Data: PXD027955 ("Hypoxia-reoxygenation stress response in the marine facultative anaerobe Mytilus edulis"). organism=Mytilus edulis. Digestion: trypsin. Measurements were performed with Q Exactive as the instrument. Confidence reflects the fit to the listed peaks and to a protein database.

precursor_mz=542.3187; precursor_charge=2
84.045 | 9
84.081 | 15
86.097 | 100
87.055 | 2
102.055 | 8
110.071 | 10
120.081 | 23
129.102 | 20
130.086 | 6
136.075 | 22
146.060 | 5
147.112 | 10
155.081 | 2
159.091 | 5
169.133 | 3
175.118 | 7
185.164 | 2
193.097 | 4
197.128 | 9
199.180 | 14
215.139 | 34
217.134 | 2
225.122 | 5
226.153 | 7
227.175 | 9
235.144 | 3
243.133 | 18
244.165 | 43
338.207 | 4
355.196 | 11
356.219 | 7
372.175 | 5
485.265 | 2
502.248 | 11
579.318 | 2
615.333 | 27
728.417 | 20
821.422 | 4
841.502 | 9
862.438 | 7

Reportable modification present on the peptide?
Modifications to report: none.

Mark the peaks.
84.045 = Imm-E-H2O | 84.081 = Imm-K-NH3 | 86.097 = Imm-L/I | 102.055 = a1 | 129.102 = y1-H2O | 130.086 = y1-NH3 | 147.112 = y1 | 199.180 = int. LI-CO | 215.139 = a2 | 225.122 = b2-H2O | 226.153 = y2-H2O | 227.175 = int. LI | 243.133 = b2 | 244.165 = y2 | 338.207 = b3-H2O | 355.196 = y3-H2O | 356.219 = b3 | 372.175 = int. IEE | 502.248 = y4 | 615.333 = y5 | 728.417 = y6 | 841.502 = y7

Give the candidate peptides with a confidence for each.
ELIIIEEPK (99%)

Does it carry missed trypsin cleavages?
Zero.

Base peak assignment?
What appears at m/z 86.097 is Imm-L/I, namely the immonium ion of leucine or isoleucine.

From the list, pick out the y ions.
y1, y2, y4, y5, y6 and y7.